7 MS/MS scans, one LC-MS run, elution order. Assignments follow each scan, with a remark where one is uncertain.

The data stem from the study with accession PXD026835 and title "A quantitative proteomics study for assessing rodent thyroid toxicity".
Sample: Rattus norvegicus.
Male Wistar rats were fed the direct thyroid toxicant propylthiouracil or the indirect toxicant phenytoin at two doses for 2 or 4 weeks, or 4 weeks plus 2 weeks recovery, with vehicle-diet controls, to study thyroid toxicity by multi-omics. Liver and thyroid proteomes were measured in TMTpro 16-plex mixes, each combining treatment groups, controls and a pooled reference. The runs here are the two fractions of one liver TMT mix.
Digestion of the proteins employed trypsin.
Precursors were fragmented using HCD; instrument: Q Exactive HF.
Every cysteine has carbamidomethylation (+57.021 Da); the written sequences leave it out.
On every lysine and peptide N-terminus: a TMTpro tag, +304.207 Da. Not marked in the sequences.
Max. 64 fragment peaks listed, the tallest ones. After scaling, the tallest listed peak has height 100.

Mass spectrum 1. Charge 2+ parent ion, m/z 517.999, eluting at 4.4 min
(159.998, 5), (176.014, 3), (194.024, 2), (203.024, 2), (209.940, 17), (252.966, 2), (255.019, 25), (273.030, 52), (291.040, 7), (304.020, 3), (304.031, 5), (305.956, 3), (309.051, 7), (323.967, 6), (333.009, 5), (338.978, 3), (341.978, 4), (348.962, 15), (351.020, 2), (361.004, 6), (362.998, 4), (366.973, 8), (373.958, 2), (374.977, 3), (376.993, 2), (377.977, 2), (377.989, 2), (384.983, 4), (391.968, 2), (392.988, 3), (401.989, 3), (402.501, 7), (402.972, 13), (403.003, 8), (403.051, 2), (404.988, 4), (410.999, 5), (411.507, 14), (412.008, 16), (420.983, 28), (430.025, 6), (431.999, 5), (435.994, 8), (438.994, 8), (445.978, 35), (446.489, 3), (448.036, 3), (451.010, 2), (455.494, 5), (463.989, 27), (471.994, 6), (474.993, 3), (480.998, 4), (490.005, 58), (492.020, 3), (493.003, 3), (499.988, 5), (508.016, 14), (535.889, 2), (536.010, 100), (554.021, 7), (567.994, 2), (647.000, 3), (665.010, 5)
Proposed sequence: unassigned
Observed mass: 1033.983 Da

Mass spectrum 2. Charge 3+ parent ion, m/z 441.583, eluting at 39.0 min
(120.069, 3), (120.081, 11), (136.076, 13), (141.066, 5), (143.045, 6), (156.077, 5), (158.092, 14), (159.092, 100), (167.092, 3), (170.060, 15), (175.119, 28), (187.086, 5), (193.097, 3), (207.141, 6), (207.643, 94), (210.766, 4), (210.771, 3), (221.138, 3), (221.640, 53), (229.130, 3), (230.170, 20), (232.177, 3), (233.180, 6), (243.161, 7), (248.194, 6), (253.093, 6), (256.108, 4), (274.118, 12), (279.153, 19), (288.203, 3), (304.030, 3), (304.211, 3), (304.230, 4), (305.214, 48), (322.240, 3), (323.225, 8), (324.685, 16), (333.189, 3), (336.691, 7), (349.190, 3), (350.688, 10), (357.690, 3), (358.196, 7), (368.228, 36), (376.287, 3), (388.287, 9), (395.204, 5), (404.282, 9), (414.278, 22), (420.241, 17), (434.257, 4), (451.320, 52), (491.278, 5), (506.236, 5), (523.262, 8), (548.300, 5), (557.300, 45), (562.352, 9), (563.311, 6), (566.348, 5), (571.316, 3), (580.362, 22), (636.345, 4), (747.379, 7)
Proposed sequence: none found
Observed mass: 1321.727 Da

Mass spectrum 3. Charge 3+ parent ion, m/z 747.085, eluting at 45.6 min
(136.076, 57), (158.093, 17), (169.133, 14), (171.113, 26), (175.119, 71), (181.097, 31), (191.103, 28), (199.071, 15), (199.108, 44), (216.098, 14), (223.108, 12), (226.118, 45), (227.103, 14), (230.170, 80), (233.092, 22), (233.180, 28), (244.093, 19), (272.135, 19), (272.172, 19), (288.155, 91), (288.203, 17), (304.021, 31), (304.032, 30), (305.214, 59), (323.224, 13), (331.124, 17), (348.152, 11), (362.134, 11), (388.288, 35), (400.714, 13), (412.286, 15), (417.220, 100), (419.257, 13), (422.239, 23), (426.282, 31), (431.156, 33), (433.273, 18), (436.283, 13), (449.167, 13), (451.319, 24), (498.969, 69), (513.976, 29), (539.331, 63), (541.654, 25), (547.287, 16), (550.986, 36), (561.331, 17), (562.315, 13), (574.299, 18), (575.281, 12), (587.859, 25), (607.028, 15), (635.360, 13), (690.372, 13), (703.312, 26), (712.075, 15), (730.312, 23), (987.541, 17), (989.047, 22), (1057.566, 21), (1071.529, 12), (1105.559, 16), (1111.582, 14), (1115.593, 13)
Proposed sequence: unknown
Observed mass: 2238.233 Da

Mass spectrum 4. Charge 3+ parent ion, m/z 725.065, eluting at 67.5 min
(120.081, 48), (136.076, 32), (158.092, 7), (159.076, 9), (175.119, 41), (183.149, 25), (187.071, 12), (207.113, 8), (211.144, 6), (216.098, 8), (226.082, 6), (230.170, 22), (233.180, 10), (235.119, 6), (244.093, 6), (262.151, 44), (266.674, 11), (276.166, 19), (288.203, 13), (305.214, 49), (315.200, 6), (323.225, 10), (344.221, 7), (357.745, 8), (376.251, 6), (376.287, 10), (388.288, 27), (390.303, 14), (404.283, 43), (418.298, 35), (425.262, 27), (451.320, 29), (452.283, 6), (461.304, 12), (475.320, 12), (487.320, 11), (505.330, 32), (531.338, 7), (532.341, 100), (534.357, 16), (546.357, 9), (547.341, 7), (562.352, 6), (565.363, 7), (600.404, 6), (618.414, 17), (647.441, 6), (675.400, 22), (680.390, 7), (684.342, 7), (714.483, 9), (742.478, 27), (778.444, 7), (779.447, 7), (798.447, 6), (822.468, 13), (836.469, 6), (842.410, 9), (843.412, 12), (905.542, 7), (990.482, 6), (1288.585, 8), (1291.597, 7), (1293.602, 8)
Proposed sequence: no reliable match
Observed mass: 2172.173 Da
Several fragments fit a peptide of similar m/z: LSLCGEESFGTGSDHIR, charge 3, m/z 723.69; its peaks: 175.119 y1 | 288.203 y2 | 425.262 y3 | 505.330 b2 | 618.414 b3 | 684.342 y6 | 778.444 b4 | 842.410 y8

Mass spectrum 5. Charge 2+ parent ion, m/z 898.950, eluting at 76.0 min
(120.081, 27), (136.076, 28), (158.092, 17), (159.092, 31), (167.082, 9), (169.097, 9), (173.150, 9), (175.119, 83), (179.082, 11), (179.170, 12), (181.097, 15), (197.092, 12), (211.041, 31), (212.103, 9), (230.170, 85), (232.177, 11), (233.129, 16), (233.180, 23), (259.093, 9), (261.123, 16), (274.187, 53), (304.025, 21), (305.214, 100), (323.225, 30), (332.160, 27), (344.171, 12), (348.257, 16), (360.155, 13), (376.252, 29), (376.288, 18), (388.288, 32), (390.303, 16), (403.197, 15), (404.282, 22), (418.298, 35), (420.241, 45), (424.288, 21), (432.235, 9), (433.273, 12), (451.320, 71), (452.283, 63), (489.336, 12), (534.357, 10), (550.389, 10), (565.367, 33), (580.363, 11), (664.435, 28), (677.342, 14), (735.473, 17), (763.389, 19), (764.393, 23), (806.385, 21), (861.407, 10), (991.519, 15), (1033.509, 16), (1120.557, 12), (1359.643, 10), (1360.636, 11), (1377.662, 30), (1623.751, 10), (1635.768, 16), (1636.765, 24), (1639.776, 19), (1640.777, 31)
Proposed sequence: CRCPLEHHEVR
Est. probability: 40%
Could also be: DQEELNPYAAWR picked at isotope +1 - 30%
More than one peptide fits the precursor and some of the fragments.
Observed mass: 1795.885 Da
Interpreted peaks under the best match: 305.214 intact tag | 175.119 y1 | 274.187 y2 | 1377.662 b8-17 | 806.385 y6 | 158.092 y1-17 | 991.519 b5 | 677.342 y5 | 1120.557 b6 | 861.407 b4-17

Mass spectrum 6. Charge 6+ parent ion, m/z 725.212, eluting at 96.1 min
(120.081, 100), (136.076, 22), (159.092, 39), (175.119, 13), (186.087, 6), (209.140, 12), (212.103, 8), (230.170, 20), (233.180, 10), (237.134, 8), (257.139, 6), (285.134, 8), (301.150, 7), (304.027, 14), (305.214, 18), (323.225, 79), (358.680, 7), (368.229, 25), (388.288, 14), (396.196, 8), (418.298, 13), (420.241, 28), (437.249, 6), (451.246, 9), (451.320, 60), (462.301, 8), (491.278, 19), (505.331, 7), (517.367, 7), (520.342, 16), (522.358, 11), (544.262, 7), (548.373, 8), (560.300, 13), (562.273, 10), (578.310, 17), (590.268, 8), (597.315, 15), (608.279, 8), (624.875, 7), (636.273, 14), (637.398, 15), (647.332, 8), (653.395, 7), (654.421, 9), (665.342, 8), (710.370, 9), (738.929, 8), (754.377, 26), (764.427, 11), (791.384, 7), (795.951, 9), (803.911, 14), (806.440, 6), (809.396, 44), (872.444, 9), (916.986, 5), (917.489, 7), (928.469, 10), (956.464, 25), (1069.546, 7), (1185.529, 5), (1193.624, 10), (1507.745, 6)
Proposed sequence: no reliable match
Observed mass: 4345.228 Da

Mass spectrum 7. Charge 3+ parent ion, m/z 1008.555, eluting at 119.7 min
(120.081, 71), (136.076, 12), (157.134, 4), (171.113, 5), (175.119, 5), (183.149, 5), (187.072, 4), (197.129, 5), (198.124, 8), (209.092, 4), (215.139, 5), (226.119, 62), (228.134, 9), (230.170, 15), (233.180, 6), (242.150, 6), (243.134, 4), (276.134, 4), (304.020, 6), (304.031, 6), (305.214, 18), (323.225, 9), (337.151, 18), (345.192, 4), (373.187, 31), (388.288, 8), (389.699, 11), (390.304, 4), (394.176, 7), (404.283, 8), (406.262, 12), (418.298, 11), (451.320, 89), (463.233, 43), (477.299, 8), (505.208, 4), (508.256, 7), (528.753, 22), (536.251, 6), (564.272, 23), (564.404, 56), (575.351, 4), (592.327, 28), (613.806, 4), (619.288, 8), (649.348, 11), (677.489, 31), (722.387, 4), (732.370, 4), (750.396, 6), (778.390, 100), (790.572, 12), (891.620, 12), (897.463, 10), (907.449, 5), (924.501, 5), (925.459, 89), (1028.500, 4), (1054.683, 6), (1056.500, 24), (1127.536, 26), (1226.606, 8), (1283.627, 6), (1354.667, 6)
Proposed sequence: none found
Observed mass: 3022.643 Da